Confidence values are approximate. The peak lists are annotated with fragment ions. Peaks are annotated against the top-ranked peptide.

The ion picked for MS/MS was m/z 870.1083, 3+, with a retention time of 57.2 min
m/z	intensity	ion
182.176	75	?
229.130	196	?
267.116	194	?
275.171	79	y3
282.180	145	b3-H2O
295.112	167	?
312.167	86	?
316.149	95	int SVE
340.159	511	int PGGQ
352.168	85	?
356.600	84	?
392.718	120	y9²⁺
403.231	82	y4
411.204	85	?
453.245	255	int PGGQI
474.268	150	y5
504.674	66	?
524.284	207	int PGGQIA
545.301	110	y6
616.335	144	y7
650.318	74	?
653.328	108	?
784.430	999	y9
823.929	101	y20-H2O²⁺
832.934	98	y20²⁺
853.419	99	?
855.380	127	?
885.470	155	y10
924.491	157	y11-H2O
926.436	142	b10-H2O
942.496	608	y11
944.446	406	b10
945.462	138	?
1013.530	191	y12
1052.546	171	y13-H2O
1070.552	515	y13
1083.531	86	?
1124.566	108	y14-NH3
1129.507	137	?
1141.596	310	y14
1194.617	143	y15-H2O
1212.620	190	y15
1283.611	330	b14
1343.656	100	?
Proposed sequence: ISVEWGGSGAPGGQIAAGAGTPAAAAQGAK
Probability: 90%
Share of listed intensity explained: 77%; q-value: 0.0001; From protein: fumarate reductase (NADH) (ASPBRDRAFT_43079, A0A1L9UJ02); Position in protein: 363-392; Protein's organism: Aspergillus brasiliensis

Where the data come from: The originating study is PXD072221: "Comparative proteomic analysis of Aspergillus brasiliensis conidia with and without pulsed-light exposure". The sample under study is from Aspergillus brasiliensis CBS 101740. Sample conditions: strain: CBS 101740; material: conidia; treatment: untreated control; dose: 0 J/cm2. Peptides were produced with trypsin as the protease. MS used: Q Exactive HF.